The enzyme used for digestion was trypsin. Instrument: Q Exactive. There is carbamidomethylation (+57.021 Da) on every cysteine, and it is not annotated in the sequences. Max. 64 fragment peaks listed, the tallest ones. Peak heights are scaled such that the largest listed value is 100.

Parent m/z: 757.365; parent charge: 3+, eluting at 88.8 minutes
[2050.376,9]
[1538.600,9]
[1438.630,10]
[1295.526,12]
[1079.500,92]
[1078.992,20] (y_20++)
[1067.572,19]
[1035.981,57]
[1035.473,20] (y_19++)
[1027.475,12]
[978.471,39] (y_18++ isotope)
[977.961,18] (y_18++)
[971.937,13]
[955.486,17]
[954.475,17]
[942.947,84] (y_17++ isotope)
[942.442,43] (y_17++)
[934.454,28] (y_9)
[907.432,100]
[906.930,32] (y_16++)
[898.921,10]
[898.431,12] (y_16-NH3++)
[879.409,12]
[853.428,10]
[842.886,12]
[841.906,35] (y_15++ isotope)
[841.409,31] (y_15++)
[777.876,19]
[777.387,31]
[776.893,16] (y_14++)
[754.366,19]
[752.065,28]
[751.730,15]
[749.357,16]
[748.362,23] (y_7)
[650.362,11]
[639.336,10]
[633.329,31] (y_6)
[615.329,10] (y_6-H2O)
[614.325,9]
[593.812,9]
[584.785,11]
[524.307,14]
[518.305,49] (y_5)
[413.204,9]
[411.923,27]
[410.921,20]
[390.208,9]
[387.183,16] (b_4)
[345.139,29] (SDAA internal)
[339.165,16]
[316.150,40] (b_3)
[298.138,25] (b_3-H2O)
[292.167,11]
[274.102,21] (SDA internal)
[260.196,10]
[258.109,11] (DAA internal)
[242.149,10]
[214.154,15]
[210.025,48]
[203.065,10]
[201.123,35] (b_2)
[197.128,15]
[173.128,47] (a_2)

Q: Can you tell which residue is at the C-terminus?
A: That is lysine (K).

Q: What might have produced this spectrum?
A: LSDAAMEFTRVDSVDDTGGRK - firm, 99%